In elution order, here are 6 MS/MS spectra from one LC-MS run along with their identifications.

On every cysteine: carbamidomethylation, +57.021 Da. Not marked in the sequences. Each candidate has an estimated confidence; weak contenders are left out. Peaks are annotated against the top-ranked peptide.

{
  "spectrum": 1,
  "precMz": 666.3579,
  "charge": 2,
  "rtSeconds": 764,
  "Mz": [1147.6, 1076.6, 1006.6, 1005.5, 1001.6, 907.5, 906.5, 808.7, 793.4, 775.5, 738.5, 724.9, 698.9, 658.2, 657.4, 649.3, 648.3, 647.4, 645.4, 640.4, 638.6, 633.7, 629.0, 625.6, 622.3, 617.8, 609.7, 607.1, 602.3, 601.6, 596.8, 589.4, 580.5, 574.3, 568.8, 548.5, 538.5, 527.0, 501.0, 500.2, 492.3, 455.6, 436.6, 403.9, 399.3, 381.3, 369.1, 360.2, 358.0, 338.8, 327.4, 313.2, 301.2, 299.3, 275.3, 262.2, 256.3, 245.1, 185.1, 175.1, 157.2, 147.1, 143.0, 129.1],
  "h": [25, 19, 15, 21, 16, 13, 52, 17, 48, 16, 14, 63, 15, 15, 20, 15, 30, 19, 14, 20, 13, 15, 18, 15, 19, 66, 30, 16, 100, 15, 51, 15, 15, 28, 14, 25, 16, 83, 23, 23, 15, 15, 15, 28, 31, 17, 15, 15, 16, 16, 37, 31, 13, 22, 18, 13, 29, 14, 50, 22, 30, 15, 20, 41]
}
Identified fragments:
| m/z | ion |
|---|---|
| 147.1 | y1 |
| 262.2 | y2 |
| 399.3 | y3 |
| 793.4 | y6 |
| 906.5 | y7 |
| 1005.5 | y8 |
| 1076.6 | y9 |
| 1147.6 | y10 |
| 574.3 | y10(2+) |
| 185.1 | b2 |
| 256.3 | b3 |
| 327.4 | b4 |
| 129.1 | y1-H2O |
| 245.1 | y2-NH3 |
| 381.3 | y3-H2O |
| 157.2 | a2 |
| 299.3 | a4 |
| 640.4 | a7 |
| 657.4 | prec-H2O(2+) |
| 907.5 | y7 iso1 |
| 1006.6 | y8 iso1 |
Likeliest peptide: IAAAVIEQHHDK
Chance of being right: 99%
Source protein: Proline--tRNA ligase (proS, P57333)
Protein positions: 451-462
Order taken from the database: I1-A2, E7-H9

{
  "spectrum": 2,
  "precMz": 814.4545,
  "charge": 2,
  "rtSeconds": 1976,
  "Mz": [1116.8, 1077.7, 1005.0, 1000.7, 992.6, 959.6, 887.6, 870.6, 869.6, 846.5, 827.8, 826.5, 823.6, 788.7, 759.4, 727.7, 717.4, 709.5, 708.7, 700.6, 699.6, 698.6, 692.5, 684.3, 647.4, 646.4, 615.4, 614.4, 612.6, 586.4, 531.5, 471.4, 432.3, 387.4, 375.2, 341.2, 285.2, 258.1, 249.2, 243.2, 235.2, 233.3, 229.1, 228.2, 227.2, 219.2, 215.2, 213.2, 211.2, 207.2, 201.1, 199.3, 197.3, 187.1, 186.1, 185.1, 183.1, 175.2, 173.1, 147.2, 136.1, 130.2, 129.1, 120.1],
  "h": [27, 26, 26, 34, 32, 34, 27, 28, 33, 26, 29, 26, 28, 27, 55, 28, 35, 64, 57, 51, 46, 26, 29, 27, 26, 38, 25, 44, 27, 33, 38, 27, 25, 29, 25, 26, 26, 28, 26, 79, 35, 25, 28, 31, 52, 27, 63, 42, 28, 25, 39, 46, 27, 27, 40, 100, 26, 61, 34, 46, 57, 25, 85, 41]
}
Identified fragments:
| m/z | ion |
|---|---|
| 147.2 | y1 |
| 646.4 | y6 |
| 759.4 | y7 |
| 887.6 | y8 |
| 1000.7 | y9 |
| 243.2 | b2 |
| 869.6 | b8 |
| 129.1 | y1-H2O |
| 215.2 | a2 |
Likeliest peptide: IEVGQTIQIGNNITK
Chance of being right: 99%
Source protein: Cell division protein FtsZ (ftsZ, P57308)
Protein positions: 52-66
Order taken from the database: I1-E2, V3-T6, G10-T14

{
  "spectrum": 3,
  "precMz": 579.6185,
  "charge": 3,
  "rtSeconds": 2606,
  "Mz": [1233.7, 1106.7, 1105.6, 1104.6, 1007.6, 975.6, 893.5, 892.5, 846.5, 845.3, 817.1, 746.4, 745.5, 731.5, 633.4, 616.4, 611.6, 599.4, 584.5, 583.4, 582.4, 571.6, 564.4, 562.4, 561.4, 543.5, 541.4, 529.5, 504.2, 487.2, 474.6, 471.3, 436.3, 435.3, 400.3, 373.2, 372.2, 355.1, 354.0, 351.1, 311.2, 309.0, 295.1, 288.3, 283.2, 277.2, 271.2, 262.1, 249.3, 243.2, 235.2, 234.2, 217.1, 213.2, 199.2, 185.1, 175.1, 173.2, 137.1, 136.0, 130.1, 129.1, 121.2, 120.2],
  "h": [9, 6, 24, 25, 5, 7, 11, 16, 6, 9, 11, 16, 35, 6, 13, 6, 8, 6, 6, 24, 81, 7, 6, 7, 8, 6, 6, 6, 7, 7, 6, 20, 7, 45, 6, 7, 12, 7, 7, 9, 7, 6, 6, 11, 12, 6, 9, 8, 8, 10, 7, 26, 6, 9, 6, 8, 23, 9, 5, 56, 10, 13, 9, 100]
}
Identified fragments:
| m/z | ion |
|---|---|
| 175.1 | y1 |
| 288.3 | y2 |
| 435.3 | y3 |
| 582.4 | y4 |
| 745.5 | y5 |
| 892.5 | y6 |
| 1007.6 | y7 |
| 1104.6 | y8 |
| 1233.7 | y9 |
| 262.1 | b2 |
| 633.4 | b5 |
| 845.3 | b7 |
| 271.2 | y2-NH3 |
| 564.4 | y4-H2O |
| 487.2 | b4-NH3 |
| 616.4 | b5-NH3 |
| 234.2 | a2 |
| 120.2 | imm F |
| 136.0 | imm Y |
| 436.3 | y3 iso1 |
| 583.4 | y4 iso1 |
| 746.4 | y5 iso1 |
| 893.5 | y6 iso1 |
Likeliest peptide: NFNKEPDFYFFIR
Chance of being right: 99%
Source protein: Protein HflC (hflC, P57630)
Protein positions: 261-273
Order taken from the database: N1-F2, N3-K4

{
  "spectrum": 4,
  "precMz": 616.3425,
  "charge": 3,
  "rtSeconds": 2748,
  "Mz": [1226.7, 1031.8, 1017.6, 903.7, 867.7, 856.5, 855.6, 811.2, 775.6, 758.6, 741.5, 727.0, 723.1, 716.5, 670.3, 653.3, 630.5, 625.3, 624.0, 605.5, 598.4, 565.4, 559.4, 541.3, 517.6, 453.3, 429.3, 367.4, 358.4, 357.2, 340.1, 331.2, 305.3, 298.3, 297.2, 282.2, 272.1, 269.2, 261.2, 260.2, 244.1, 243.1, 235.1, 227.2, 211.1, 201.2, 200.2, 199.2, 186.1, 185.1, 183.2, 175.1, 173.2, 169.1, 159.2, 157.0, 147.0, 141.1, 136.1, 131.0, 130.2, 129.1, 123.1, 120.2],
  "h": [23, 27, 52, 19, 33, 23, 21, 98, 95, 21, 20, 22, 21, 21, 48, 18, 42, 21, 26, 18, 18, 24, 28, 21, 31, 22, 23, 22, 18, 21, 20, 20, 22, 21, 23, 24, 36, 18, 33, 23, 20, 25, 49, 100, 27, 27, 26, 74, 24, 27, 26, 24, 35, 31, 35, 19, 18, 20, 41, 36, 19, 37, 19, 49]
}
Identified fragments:
| m/z | ion |
|---|---|
| 147.0 | y1 |
| 261.2 | y2 |
| 131.0 | y2(2+) |
| 855.6 | y7 |
| 1226.7 | y10 |
| 670.3 | y11(2+) |
| 727.0 | y12(2+) |
| 775.6 | y13(2+) |
| 517.6 | y13(3+) |
| 811.2 | y14(2+) |
| 867.7 | y15(2+) |
| 227.2 | b2 |
| 129.1 | y1-H2O |
| 243.1 | y2-H2O |
| 331.2 | y3-NH3 |
| 741.5 | b13-H2O(2+) |
| 199.2 | a2 |
| 136.1 | imm Y |
Likeliest peptide: ILAPILEEISKEYSNK
Chance of being right: 99%
Source protein: Thioredoxin (trxA, P57653)
Protein positions: 37-52
Order taken from the database: E7-I9, S10-S14

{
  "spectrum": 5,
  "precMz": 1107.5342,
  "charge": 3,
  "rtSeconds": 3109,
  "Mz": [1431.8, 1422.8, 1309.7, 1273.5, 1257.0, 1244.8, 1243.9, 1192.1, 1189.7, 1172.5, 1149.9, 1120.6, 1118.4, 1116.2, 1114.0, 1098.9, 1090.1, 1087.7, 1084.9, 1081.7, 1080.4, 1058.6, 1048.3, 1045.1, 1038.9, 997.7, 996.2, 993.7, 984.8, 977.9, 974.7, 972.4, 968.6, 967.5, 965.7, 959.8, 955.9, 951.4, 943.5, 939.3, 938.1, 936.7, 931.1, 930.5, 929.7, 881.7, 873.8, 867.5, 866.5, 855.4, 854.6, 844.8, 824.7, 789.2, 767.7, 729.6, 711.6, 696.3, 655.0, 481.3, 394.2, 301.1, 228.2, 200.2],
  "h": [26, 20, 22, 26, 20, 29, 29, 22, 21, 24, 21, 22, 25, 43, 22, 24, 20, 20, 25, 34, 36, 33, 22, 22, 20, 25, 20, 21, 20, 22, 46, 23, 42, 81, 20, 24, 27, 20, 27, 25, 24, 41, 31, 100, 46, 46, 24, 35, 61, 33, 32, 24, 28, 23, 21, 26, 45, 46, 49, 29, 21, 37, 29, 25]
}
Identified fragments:
| m/z | ion |
|---|---|
| 394.2 | y3 |
| 481.3 | y4 |
| 696.3 | y6 |
| 866.5 | y8 |
| 967.5 | y9 |
| 1080.4 | y10 |
| 1243.9 | y11 |
| 1431.8 | y13 |
| 301.1 | b3 |
| 951.4 | b8 |
| 655.0 | b11(2+) |
| 711.6 | b12(2+) |
| 881.7 | b15(2+) |
| 1257.0 | b22(2+) |
| 936.7 | b16-H2O(2+) |
| 867.5 | y8 iso1 |
| 968.6 | y9 iso1 |
Likeliest peptide: DGQFFLDKDQNIINIQGMYLTGLNTSCSK
Chance of being right: 99%
Source protein: Flagellar hook protein FlgE (flgE, P57422)
Protein positions: 99-127
Order taken from the database: D1-Q3, F4-K8, D9-N11, I13-I15, G17-M18, N24-T25, C27-K29

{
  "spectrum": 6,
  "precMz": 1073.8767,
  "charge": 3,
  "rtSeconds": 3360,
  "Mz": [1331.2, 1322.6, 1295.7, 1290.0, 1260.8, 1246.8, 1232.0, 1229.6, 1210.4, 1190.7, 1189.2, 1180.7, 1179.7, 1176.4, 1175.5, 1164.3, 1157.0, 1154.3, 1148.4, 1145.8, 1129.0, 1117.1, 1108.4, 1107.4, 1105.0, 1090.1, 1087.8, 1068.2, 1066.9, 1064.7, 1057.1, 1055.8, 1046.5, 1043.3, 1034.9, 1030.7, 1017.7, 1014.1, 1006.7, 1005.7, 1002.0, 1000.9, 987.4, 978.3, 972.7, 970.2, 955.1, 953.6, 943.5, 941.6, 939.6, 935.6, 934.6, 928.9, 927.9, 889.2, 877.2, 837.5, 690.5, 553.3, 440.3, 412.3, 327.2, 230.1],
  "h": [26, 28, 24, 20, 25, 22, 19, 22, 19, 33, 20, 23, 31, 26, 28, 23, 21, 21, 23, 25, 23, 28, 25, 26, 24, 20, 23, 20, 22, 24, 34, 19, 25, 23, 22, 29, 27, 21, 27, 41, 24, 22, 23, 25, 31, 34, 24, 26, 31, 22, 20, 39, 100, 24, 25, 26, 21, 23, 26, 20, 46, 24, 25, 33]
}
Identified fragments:
| m/z | ion |
|---|---|
| 690.5 | y6 |
| 837.5 | y7 |
| 934.6 | y8 |
| 1005.7 | y9 |
| 230.1 | b2 |
| 327.2 | b3 |
| 440.3 | b4 |
| 553.3 | b5 |
| 943.5 | b9 |
| 877.2 | b18-H2O(2+) |
| 412.3 | a4 |
| 1068.2 | prec-H2O(3+) |
| 935.6 | y8 iso1 |
| 1006.7 | y9 iso1 |
Likeliest peptide: DNPLIGYGLIVGLDGTGDQSTQAPFTNQSLK
Chance of being right: 90%
Source protein: Flagellar P-ring protein (flgI, P57426)
Protein positions: 39-69
Order taken from the database: D1-N2, G6-L9, I10-Q22, T26-K31

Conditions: The analysed material came from Buchnera aphidicola str. APS (Acyrthosiphon pisum). Buchnera cells isolated from pea aphids, lysed (lysozyme, EDTA, Triton, DNase), pH 10, 5000g spins, 30,000g pellet in TET buffer; SDS-PAGE bands excised; C18 nanoLC-MS/MS on Orbitrap Fusion, HCD; SEQUEST/Proteome Discoverer. The sample: strain: APS (symbiont of Acyrthosiphon pisum); material: Buchnera cells isolated from pea aphids; host: Acyrthosiphon pisum line LSR1, 4th instar. The digest was prepared with trypsin. The mass spectrometer was Orbitrap Fusion. Fragment m/z values are accurate only to about 0.5.